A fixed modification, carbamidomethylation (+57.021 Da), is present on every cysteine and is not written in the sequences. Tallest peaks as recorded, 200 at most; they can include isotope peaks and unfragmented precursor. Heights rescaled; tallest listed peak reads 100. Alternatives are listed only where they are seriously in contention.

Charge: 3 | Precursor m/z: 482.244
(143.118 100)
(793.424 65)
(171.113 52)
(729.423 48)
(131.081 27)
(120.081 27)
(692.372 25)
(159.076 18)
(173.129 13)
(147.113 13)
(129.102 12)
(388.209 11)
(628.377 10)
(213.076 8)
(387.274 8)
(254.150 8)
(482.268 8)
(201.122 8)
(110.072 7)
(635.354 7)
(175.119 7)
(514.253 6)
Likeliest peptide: no reliable match

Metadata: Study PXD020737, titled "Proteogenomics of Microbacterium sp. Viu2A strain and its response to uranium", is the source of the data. The sample was taken from Microbacterium sp. Digestion was done with trypsin. MS used: Q Exactive HF.